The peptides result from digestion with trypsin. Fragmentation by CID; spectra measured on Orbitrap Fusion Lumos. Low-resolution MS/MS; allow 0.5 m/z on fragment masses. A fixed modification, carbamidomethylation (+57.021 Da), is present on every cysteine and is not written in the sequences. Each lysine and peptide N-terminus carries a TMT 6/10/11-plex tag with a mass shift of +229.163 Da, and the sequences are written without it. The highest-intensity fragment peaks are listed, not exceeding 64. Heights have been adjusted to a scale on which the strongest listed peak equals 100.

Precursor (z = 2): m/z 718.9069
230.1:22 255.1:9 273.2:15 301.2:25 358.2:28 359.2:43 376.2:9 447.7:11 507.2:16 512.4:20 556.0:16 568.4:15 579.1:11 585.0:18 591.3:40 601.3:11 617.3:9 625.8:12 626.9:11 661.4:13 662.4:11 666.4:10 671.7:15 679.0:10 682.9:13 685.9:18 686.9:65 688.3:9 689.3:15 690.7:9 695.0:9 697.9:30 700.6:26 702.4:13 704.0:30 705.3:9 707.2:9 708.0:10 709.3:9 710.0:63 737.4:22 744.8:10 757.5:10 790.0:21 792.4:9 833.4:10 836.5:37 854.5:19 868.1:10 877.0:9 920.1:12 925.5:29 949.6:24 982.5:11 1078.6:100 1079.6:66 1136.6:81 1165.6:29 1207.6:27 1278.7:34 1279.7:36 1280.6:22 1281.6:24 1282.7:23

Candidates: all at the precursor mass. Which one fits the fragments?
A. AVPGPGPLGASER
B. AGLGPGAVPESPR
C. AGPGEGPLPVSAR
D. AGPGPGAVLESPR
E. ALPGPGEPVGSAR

AGPGPGAVLESPR, labeled D.

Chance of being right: 0.99
Peak identities:
  255.1 y2-NH3
  273.2 a1
  301.2 b1
  358.2 b2
  359.2 y3
  512.4 b4
  591.3 b5-H2O
  601.3 y5
  666.4 b6
  710.0 precursor-H2O++
  737.4 b7
  836.5 b8
  925.5 y9
  949.6 b9
  982.5 y10
  1078.6 b10
  1079.6 y11
  1136.6 y12
  1165.6 b11